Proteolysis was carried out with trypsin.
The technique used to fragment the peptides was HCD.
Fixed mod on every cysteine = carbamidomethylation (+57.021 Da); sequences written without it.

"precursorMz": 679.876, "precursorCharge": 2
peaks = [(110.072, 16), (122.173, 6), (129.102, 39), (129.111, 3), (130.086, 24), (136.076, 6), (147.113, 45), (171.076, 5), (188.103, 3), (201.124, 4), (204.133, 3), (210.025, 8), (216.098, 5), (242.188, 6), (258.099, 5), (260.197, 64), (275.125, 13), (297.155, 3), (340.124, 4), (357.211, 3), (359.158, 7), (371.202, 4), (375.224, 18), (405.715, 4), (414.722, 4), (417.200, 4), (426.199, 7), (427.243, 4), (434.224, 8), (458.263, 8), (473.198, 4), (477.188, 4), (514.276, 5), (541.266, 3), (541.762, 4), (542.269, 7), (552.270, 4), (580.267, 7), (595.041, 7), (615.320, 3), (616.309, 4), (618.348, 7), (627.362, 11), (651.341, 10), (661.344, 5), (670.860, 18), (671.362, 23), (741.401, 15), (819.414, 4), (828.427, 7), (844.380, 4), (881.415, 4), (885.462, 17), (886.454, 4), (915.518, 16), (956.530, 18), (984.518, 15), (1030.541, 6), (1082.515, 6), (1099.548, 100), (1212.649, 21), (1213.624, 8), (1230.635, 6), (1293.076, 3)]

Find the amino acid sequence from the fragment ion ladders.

Neutral mass 1357.737 Da (precursor m/z 679.876, 2+).

Here is the y series, read from the C-terminus and starting from water plus a proton (19.018):
y1 147.113: +128.095 = K
y2 260.197: +113.084 = L/I
y3 375.224: +115.027 = D
y? 618.348: +243.124 = a gap that may be D + K, or R + S (this step gives no order)
Between the last y ion and the whole peptide (MH+): 740.40 = residues not identified by this step

The b series goes from the N-terminus, and its starting value is a proton (1.007):
b? 427.243: +426.236 = residues not identified by this step
b? 514.276: +87.033 = S
b? 627.362: +113.086 = L/I
b? 741.401: +114.039 = N
b? 828.427: +87.026 = S
b? 885.462: +57.035 = G
b? 984.518: +99.056 = V
b? 1099.548: +115.030 = D
b? 1212.649: +113.101 = L/I
What remains between the final b ion and the whole peptide (MH+, less water)? 128.09 = K

These singly charged ions give only part of the sequence: [426.236]SLNSGVDLK. L stands for leucine or isoleucine, which have the same mass.

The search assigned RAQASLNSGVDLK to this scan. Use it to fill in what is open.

426.236 Da is RAQA, whose residues add up to 426.234.
The peptide's calculated mass is 1357.731 Da.

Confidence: very strong, 99%
Peaks accounted for: 129.10 -> y1-H2O, 129.11 -> a1, 130.09 -> y1-NH3, 147.11 -> y1, 201.12 -> int. SL, 242.19 -> y2-H2O, 260.20 -> y2, 357.21 -> y3-H2O, 359.16 -> int. SGVD, 371.20 -> b7(2+), 375.22 -> y3, 405.72 -> b8-H2O(2+), 414.72 -> b8(2+), 427.24 -> b4, 434.22 -> b9-H2O(2+), 514.28 -> b5, 541.27 -> b11-H2O(2+), 541.76 -> b11-NH3(2+), 618.35 -> y6, 627.36 -> b6, 670.86 -> precursor-H2O(2+), 671.36 -> precursor-NH3(2+), 741.40 -> b7, 828.43 -> b8, 885.46 -> b9, 956.53 -> a10, 984.52 -> b10, 1082.52 -> b11-NH3, 1099.55 -> b11, 1212.65 -> b12